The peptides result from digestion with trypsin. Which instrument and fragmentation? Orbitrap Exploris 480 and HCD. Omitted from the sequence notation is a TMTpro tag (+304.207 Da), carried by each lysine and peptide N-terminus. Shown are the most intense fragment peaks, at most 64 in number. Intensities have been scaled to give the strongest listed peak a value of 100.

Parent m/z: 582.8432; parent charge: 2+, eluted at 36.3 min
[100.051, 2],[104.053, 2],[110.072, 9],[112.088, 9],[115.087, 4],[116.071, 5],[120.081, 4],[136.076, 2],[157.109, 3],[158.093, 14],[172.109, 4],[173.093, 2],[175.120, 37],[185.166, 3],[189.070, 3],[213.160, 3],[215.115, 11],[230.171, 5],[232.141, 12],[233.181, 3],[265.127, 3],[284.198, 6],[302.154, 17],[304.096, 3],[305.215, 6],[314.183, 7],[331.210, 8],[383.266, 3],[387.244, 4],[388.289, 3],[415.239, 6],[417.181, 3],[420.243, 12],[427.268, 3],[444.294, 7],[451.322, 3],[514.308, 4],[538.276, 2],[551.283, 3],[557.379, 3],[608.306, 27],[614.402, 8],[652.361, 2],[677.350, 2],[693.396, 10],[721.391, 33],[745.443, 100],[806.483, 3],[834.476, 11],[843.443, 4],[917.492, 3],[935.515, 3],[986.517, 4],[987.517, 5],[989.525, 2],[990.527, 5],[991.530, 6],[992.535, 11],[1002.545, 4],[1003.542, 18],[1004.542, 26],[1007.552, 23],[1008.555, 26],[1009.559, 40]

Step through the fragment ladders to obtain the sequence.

Precursor record: m/z 582.8432 | charge 2+ | neutral mass 1163.672 Da.

Beginning at water plus a proton (19.018), read the y ions from the C-terminus:
y1 175.120: +156.102 = R
y2 232.141: +57.021 = G
y3 331.210: +99.069 = V
y4 444.294: +113.084 = L/I
y5 557.379: +113.085 = L/I
y6 614.402: +57.023 = G
y7 745.443: +131.041 = M
Remainder from the last y ion to MH+: 419.24 = D with the terminal +304.21

b ions in order from the N-terminus, measured from a proton (1.007):
b1 420.243: +419.236 = D with the terminal +304.21
b2 551.283: +131.040 = M
b3 608.306: +57.023 = G
b4 721.391: +113.085 = L/I
b5 834.476: +113.085 = L/I
Last b -> MH+ - H2O (whole peptide): 312.19 = a gap consistent with R + R

The peptide in the match is DMGLLVGR, at 1163.666 Da by calculation. These steps cannot tell L from I.

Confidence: 0.99
Assignments:
* 175.120 = y1
* 232.141 = y2
* 331.210 = y3
* 444.294 = y4
* 557.379 = y5
* 614.402 = y6
* 745.443 = y7
* 420.243 = b1
* 551.283 = b2
* 608.306 = b3
* 721.391 = b4
* 834.476 = b5
* 157.109 = y1-H2O
* 158.093 = y1-NH3
* 215.115 = y2-NH3
* 314.183 = y3-NH3
* 427.268 = y4-NH3
* 693.396 = a4
* 806.483 = a5
* 185.166 = LV-CO internal
* 189.070 = MG internal
* 213.160 = LV internal
* 284.198 = GLL internal
* 302.154 = MGL internal
* 383.266 = GLLV internal
* 415.239 = MGLL internal
* 104.053 = imm(M)
* 112.088 = imm(R-NH3)
* 305.215 = whole tag